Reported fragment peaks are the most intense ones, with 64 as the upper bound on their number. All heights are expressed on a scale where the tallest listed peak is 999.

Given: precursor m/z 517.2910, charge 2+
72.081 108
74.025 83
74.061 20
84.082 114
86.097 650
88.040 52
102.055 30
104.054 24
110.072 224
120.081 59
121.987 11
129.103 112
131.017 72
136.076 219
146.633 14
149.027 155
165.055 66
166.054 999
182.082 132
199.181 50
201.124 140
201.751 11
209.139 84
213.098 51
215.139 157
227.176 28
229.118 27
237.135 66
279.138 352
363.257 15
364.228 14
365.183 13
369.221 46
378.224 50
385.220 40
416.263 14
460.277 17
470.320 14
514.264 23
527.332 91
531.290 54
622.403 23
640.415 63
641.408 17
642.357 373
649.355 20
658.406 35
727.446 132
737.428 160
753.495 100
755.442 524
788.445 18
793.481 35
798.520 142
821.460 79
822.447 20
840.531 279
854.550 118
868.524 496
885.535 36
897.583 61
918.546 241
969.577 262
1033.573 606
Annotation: y1+ (166.054), imm L/I (86.097), p+ (1033.573), b6+ (755.442), b7+ (868.524), b5+ (642.357), y2+ (279.138), a7+ (840.531), y7+ (918.546), b6-H2O+ (737.428), y2-CH4SO+ (215.139), a2+ (201.124), a6+ (727.446), y7-CH4SO+ (854.550), imm K-NH3 (84.082), int LREK (527.332), a1+ (88.040), b6++ (378.224), int LL-CO (199.181), b6-H2O++ (369.221), b3+ (385.220), imm E (102.055), int LL (227.176), b2+ (229.118), imm M (104.054), b4+ (514.264), y5+ (649.355)
Proposed peptides:
1. DLREKLLM[Oxidation] (99%)
Theoretical neutral mass: 1032.5638 Da
Error: +3.6 ppm
Intensity explained: 70%
Bonds covered: 7 of 7
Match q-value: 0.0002
Protein: E3 ubiquitin-protein ligase NEDD4-like (NEDD4L, Q96PU5)
Protein positions: 956-963
Organism: Homo sapiens
Order not shown by the fragments: none

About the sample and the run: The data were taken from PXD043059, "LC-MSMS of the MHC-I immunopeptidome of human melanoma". The sample material stems from Homo sapiens. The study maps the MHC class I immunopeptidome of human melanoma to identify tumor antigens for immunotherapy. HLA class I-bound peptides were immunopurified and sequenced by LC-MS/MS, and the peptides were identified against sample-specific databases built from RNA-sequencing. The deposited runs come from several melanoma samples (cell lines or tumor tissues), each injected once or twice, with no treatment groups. Conditions of this sample: extract: MHC class I immunoprecipitated peptides. A protease was not used on the sample before the peptides were measured. The data come from orbitrap.